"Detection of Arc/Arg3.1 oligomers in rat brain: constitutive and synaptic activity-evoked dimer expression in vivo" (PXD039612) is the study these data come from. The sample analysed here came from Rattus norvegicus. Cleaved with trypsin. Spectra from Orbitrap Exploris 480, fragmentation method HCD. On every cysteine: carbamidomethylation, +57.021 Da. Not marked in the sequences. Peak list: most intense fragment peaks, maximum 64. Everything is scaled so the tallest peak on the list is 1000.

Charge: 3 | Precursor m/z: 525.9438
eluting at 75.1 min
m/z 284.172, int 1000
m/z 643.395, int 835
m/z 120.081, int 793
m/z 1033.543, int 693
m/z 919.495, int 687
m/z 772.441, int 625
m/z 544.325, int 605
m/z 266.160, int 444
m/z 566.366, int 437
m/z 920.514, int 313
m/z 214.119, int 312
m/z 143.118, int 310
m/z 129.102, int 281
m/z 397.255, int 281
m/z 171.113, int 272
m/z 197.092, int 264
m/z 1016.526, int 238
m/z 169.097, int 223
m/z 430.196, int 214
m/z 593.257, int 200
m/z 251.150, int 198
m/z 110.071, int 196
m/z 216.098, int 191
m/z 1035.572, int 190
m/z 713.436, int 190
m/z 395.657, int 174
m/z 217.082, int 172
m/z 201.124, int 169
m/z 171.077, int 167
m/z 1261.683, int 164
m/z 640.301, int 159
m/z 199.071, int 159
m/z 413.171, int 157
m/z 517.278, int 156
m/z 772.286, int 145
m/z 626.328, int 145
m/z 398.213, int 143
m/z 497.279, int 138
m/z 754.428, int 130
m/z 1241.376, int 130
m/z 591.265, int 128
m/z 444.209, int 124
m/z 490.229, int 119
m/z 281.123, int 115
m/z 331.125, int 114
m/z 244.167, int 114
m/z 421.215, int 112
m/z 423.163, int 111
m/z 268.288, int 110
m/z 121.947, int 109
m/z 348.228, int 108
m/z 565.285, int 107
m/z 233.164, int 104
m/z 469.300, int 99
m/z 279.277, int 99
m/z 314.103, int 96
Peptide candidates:
1) VNTDINFEVFIHK: very high, 99%
PTMs: none
Formula: C73H110N18O21
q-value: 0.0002
Order not fixed by the main ion series: V1-N2, T3-D4, H12-K13
Fragment annotation: 110.071 = imm H; 120.081 = imm F; 129.102 = y1-H2O; 197.092 = b2-NH3; 199.071 = int TD-H2O; 214.119 = b2; 216.098 = int NT; 217.082 = int TD; 251.150 = int IH; 266.160 = y2-H2O; 284.172 = y2; 331.125 = int NTD; 397.255 = y3; 413.171 = b4-NH3; 430.196 = b4; 444.209 = int NTDI; 490.229 = int DINF; 517.278 = y8(2+); 544.325 = y4; 640.301 = b6-NH3; 643.395 = y5; 754.428 = y6-H2O; 772.441 = y6; 919.495 = y7; 1016.526 = y8-NH3; 1033.543 = y8